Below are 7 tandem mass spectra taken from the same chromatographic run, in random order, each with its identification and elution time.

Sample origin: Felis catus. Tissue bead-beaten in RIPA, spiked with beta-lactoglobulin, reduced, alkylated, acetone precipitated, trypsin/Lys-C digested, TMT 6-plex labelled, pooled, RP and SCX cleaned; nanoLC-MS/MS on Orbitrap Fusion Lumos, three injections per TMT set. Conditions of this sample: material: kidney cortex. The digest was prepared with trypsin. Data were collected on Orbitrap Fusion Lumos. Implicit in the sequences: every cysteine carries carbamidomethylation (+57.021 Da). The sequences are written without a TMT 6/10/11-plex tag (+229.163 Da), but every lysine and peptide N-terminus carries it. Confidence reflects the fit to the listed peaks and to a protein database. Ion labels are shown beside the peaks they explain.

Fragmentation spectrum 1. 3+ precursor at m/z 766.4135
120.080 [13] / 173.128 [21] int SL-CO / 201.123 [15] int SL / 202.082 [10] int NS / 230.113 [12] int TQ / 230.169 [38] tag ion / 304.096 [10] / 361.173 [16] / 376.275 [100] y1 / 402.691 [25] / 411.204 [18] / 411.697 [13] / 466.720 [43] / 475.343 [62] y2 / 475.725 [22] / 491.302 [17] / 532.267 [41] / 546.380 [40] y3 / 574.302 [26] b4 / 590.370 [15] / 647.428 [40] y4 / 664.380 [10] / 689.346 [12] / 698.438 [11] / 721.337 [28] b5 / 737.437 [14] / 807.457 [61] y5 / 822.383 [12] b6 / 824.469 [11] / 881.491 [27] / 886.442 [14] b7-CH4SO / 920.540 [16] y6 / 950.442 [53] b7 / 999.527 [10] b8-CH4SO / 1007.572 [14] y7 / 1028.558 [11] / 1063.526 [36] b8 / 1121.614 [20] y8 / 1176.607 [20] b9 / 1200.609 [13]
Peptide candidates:
1) GTGEM(+15.99)TQLLNSLCTAVK (high, 99%)
tR = 127.1 min

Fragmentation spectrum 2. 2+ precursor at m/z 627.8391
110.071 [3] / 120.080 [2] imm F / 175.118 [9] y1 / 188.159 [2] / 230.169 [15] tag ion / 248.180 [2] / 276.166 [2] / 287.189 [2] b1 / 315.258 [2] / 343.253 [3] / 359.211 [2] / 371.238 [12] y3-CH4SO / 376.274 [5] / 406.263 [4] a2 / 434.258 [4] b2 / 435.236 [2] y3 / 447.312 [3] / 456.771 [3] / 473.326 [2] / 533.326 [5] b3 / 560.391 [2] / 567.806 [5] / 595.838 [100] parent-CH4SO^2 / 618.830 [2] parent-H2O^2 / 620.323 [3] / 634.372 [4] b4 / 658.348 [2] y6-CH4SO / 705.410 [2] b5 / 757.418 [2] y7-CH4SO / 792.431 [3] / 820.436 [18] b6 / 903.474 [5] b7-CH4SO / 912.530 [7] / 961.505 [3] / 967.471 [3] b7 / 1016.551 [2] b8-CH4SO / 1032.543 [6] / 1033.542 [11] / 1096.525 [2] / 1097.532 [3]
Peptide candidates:
1) GFVTADM(+15.99)IR (high, 99%)
tR = 55.4 min

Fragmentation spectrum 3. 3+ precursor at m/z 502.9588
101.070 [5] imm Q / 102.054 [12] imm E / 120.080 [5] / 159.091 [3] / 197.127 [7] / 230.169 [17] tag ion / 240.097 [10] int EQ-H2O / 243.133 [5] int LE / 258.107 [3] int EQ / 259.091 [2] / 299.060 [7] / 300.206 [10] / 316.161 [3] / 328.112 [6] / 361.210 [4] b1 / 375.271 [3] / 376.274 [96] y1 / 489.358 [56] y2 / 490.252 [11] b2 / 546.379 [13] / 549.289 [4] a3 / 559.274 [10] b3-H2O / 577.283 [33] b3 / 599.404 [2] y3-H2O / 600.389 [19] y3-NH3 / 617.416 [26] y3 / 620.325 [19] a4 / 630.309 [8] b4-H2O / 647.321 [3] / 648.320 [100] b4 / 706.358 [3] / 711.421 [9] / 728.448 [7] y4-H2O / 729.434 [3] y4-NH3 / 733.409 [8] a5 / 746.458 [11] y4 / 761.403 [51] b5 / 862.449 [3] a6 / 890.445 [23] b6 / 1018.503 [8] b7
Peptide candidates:
1) MESALEQLK (high, 99%)
tR = 112.4 min

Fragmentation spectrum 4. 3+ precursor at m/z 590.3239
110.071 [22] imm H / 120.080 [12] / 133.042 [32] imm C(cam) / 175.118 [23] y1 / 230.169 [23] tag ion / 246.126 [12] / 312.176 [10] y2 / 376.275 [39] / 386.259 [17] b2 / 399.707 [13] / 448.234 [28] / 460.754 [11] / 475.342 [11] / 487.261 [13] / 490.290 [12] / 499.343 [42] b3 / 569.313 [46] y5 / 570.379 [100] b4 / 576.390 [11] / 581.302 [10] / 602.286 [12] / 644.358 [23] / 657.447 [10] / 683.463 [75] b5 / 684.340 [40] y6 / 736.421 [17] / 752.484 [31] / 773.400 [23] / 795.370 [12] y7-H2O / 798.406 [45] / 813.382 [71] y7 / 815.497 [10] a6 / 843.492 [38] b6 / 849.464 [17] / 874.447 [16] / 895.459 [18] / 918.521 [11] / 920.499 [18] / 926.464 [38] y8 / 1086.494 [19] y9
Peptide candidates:
1) GVIALCIEDGSIHR (high, 99%)
tR = 95.7 min

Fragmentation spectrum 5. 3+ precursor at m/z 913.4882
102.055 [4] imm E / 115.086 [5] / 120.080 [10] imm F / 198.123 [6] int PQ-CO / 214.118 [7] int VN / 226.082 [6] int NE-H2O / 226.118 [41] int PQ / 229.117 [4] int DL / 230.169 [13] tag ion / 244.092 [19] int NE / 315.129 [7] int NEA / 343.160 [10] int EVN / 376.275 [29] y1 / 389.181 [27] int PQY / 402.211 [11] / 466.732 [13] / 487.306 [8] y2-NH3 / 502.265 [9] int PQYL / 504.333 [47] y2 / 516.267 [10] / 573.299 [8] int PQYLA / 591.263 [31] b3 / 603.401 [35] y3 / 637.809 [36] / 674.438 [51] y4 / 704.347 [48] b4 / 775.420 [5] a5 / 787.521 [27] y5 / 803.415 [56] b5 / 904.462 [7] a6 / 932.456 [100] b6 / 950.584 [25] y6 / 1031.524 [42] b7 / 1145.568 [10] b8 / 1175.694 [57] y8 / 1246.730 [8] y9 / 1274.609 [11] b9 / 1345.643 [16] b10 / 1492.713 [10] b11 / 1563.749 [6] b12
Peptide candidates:
1) DMDLVEVNEAFAPQYLAVQK (high, 99%)
tR = 151.3 min

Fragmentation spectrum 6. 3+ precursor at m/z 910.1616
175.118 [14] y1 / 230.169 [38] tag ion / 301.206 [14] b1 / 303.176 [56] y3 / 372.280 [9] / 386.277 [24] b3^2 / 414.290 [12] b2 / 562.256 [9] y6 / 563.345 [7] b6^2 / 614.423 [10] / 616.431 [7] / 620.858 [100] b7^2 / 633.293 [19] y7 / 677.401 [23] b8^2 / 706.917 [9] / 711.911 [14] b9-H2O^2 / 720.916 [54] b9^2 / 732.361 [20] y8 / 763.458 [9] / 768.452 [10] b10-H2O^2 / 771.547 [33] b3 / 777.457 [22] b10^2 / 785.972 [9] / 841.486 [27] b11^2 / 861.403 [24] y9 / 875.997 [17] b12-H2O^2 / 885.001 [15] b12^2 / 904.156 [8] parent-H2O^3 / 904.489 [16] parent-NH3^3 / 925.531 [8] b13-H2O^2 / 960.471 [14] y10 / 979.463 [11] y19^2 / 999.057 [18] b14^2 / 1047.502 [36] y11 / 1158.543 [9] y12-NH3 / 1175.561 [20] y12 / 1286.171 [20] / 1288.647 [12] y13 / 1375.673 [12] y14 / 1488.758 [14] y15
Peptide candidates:
1) ALKPPCDLSLQSVEVAGSDGAR (high, 99%)
tR = 114.8 min

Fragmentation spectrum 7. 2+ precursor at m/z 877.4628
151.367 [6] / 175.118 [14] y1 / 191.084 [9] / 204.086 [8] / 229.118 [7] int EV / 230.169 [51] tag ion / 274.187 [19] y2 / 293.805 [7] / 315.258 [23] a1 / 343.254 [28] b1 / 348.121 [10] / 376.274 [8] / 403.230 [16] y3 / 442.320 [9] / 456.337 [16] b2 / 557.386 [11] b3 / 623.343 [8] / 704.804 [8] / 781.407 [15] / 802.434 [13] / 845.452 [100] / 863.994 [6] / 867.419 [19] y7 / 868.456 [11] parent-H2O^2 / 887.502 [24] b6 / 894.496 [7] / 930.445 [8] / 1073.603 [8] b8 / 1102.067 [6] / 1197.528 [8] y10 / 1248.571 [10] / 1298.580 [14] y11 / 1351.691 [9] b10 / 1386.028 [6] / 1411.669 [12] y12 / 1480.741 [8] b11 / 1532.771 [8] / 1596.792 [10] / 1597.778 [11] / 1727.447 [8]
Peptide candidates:
1) LLTSQDVSYDEVR (high, 99%)
tR = 99.7 min